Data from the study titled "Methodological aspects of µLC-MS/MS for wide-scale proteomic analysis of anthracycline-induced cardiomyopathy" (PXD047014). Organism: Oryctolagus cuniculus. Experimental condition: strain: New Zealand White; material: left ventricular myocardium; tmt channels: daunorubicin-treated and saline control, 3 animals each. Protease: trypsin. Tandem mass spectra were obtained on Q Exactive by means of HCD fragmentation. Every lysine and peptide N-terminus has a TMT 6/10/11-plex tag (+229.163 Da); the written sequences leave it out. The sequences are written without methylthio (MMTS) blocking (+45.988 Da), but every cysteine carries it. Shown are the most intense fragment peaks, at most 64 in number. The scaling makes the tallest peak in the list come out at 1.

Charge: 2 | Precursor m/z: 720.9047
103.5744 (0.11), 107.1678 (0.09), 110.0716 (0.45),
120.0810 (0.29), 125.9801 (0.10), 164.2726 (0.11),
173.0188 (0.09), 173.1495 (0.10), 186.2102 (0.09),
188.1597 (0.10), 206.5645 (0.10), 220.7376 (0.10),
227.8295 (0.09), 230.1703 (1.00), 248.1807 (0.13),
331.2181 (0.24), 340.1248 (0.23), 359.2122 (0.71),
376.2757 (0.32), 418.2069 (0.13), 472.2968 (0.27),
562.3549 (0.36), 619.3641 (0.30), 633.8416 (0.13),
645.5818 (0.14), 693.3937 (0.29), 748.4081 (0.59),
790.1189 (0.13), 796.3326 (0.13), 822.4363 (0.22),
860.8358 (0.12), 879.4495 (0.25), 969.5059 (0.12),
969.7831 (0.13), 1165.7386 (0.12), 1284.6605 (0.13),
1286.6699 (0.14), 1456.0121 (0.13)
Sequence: ELFEMWK
Assignment confidence: very strong, 99%
Theoretical neutral mass: 1439.7889 Da
Bond coverage: 6 of 6
Protein match: Large ribosomal subunit protein mL44 (MRPL44, G1T5L3)
Species: Oryctolagus cuniculus
Observed mass: 1439.795 Da
Residues whose order the peaks leave open: none
Ions assigned:
103.5744 (0.11) (?), 107.1678 (0.09) (?), 110.0716 (0.45) (?),
120.0810 (0.29) (F immonium), 125.9801 (0.10) (?), 164.2726 (0.11) (?),
173.0188 (0.09) (?), 173.1495 (0.10) (?), 186.2102 (0.09) (?),
188.1597 (0.10) (?), 206.5645 (0.10) (?), 220.7376 (0.10) (?),
227.8295 (0.09) (?), 230.1703 (1.00) (intact tag), 248.1807 (0.13) (?),
331.2181 (0.24) (a1), 340.1248 (0.23) (?), 359.2122 (0.71) (b1),
376.2757 (0.32) (y1), 418.2069 (0.13) (?), 472.2968 (0.27) (b2),
562.3549 (0.36) (y2), 619.3641 (0.30) (b3), 633.8416 (0.13) (?),
645.5818 (0.14) (?), 693.3937 (0.29) (y3), 748.4081 (0.59) (b4),
790.1189 (0.13) (?), 796.3326 (0.13) (?), 822.4363 (0.22) (y4),
860.8358 (0.12) (?), 879.4495 (0.25) (b5), 969.5059 (0.12) (y5),
969.7831 (0.13) (?), 1165.7386 (0.12) (?), 1284.6605 (0.13) (?),
1286.6699 (0.14) (?), 1456.0121 (0.13) (?)